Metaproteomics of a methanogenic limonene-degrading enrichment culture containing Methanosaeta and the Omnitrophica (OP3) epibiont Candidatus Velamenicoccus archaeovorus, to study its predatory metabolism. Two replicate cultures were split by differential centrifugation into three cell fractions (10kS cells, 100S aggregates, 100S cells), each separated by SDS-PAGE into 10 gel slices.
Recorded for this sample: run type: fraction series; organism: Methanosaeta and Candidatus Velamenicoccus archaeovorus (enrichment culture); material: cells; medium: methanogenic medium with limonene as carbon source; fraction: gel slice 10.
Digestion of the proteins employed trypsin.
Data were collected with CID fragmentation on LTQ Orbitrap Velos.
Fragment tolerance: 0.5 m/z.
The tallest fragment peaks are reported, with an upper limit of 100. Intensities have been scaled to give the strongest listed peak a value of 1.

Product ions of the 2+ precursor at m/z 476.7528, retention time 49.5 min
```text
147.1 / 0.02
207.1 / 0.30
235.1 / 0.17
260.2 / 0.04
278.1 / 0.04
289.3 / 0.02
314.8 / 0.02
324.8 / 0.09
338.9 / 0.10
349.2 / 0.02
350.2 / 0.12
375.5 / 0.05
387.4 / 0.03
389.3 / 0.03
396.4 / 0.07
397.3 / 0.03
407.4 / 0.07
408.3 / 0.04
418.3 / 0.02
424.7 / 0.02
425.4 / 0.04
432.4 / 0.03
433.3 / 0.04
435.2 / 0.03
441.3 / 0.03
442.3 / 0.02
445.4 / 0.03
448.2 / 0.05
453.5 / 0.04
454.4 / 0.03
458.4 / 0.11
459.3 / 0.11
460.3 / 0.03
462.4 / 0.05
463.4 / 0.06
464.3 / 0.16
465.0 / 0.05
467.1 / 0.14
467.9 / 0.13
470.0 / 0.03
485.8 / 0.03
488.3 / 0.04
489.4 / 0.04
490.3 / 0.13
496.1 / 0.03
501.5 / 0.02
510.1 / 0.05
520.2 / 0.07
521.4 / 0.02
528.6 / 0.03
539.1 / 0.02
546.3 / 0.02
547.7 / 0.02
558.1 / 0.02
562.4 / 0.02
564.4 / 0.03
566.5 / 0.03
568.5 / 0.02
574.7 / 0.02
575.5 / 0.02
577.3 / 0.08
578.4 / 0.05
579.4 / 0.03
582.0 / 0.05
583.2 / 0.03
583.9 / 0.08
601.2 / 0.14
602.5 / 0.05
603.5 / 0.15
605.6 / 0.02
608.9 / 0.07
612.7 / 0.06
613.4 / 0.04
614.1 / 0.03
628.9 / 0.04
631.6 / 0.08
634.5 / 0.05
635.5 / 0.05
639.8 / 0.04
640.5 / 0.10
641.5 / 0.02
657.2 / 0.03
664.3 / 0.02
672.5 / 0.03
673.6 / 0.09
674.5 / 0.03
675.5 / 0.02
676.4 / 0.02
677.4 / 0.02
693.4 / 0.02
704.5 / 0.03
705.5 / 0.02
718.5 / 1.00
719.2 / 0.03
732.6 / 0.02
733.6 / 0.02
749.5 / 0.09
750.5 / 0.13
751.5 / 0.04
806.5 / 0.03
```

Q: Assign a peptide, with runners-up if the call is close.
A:
#1 SFDLTELK: almost certain, 99%

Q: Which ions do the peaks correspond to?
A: 207.1 is a2, 235.1 is b2, 260.2 is y2, 350.2 is b3, 389.3 is y3, 463.4 is b4, 490.3 is y4, 546.3 is b5-H2O, 564.4 is b5, 603.5 is y5, 693.4 is b6, 718.5 is y6, 806.5 is b7

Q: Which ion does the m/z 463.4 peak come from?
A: What appears at m/z 463.4 is b4, namely the first 4 residues (SFDL), charge 1+.

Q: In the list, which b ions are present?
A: b2, b3, b4, b5, b6 and b7.

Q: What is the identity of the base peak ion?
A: At m/z 718.5 the ion is y6, which denotes the last 6 residues (DLTELK), charge 1+.